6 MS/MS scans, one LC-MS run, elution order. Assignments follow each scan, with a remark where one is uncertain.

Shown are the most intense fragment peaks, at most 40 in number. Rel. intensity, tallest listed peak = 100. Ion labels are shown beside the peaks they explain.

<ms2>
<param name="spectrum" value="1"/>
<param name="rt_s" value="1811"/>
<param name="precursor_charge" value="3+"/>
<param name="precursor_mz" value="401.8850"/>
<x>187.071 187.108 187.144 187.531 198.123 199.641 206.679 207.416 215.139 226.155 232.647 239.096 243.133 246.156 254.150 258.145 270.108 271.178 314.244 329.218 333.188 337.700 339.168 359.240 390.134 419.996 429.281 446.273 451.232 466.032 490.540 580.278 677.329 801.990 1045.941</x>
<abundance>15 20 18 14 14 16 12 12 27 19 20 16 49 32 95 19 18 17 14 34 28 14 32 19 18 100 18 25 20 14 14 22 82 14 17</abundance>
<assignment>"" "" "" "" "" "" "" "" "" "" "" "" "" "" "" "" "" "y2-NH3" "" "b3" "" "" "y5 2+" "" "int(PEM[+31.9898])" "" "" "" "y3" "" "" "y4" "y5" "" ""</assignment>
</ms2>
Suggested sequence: KLSPTPEM[+31.9898]IR
Match probability: 40%
Alternatives: n/a
Precursor neutral mass: 1202.633 Da

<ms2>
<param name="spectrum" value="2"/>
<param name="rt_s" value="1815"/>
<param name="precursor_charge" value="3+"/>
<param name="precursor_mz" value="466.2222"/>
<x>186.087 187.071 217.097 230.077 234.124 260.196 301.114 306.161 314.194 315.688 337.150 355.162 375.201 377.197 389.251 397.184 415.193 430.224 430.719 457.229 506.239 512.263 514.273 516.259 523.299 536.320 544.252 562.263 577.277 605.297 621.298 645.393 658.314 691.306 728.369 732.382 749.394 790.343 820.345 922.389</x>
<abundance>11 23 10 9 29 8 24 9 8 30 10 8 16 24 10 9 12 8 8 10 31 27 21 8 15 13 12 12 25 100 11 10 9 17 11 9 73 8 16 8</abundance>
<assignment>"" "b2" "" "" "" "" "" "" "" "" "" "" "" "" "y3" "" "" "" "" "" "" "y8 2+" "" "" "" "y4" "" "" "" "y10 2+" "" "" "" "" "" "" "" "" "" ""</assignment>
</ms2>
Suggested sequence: GEGESERDFTIR as its M+1 isotope
Match probability: 85%
Alternatives: n/a
Formula: C57H90N18O23; Precursor neutral mass: 1395.645 Da (M+1 peak); Stretches of unproven order: G1-E2, G3-E4, S5-D8, T10-R12

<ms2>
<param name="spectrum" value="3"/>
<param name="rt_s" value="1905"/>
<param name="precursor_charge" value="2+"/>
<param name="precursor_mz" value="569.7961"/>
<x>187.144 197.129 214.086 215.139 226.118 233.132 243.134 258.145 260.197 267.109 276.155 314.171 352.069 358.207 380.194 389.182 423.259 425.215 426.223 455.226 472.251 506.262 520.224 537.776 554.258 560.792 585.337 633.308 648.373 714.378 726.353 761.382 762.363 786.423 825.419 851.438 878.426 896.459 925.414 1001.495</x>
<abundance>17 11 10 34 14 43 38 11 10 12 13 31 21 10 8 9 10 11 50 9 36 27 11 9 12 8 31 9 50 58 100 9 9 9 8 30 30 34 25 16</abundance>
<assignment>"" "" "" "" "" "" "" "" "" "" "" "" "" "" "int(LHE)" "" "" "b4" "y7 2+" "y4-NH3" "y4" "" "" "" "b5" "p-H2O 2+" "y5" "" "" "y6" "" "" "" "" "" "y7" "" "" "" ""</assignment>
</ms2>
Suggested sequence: SSLHEIPAER
Match probability: 90%
Alternatives: n/a
Formula: C48H79N15O17; Precursor neutral mass: 1137.578 Da; Stretches of unproven order: S1-L3, P7-R10

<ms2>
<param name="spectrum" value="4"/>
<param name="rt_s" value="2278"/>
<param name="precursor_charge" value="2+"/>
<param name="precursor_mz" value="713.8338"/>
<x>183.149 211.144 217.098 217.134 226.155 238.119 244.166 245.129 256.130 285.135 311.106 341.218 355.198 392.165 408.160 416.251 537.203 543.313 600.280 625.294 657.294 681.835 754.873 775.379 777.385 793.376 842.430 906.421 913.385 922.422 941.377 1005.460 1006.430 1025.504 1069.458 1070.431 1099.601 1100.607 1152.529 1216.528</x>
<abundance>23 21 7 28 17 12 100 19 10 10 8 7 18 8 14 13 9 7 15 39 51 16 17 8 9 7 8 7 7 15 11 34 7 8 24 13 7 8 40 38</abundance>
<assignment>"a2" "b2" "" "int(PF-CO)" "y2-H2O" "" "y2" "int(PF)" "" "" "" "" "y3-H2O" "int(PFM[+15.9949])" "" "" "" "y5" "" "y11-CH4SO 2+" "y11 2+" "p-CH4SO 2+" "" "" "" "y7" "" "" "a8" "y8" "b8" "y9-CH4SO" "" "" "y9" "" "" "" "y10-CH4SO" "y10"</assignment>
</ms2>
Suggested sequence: LPFM[+15.9949]ESM[+31.9898]GLEPK
Match probability: 90%
Alternatives: n/a
Formula: C62H99N13O21S2; Precursor neutral mass: 1425.653 Da; Stretches of unproven order: S6-M7, L9-E10, P11-K12

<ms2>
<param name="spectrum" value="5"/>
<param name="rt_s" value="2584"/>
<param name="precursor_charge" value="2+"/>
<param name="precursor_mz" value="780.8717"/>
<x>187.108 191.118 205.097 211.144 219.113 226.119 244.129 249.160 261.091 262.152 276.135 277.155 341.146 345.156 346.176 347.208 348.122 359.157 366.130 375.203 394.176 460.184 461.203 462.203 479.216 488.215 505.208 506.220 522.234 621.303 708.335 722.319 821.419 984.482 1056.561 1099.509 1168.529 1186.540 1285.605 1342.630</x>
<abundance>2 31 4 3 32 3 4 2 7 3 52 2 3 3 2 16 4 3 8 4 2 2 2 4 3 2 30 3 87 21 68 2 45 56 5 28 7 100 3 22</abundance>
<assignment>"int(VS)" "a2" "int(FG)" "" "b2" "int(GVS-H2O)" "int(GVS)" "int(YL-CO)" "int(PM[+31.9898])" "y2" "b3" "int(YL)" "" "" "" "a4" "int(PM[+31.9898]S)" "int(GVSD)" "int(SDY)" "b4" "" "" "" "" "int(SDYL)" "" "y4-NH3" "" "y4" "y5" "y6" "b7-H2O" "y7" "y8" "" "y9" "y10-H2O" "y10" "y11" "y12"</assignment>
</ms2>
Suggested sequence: AFGVSDYLSVPM[+31.9898]SR
Match probability: 85%
Alternatives: n/a
Formula: C68H105N17O23S; Precursor neutral mass: 1559.729 Da; Stretches of unproven order: A1-F2, P11-M12, S13-R14

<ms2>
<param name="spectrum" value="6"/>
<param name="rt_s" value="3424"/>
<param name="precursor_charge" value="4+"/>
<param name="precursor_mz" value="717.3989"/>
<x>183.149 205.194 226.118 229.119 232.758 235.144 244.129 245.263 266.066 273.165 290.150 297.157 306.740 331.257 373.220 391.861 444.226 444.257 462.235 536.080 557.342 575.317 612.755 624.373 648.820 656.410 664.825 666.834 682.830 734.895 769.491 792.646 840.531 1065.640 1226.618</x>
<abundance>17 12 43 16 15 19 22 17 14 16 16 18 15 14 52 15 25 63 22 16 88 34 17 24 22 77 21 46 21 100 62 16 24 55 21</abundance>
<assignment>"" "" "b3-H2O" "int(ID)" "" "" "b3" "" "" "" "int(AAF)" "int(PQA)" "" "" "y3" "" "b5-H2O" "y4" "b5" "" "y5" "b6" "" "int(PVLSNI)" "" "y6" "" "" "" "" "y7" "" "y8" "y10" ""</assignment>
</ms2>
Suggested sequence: TAAFALPVLSNIDLSATDPQALVLAPTR as its M+1 isotope
Match probability: 90%
Alternatives: n/a
Formula: C129H213N33O40; Precursor neutral mass: 2865.566 Da (M+1 peak); Stretches of unproven order: T1-A3, F4-A5, P7-D18, P19-Q20, P26-R28

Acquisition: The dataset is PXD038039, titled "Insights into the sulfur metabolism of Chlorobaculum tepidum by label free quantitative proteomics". Taxonomy: Chlorobaculum tepidum TLS. Experimental condition: material: extracellular sulfur globules; time: 40 hours post incubation. Digest: trypsin. Spectra were acquired by HCD fragmentation.